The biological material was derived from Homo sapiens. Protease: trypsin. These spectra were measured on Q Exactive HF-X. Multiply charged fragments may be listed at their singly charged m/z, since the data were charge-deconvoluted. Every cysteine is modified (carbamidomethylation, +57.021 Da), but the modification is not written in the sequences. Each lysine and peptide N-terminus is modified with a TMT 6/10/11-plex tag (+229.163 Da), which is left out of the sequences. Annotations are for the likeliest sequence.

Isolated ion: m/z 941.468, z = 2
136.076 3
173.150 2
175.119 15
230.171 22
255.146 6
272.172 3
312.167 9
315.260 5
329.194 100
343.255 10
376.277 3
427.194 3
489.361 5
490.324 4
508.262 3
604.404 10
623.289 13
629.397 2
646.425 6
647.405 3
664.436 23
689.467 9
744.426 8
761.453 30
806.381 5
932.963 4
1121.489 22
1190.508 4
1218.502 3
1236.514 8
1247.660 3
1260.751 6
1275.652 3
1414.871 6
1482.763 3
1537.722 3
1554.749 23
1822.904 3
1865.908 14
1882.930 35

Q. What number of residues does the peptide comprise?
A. Its length is 15 residues.

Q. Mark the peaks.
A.
175.119: y1
272.172: y2
329.194: y3
806.381: y8
1121.489: y11
1236.514: y12
343.255: b1
490.324: b2
646.425: b3
761.453: b4
1275.652: b10
255.146: y2-NH3
312.167: y3-NH3
427.194: y4-NH3
1218.502: y12-H2O
629.397: b3-NH3
744.426: b4-NH3
315.260: a1
1247.660: a10
932.963: p-NH3++
136.076: Imm-Y
230.171: whole tag

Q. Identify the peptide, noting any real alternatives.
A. {"IFRDGEEAGAYDGPR": "confident"}

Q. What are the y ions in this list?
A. y1, y2, y3, y8, y11 and y12.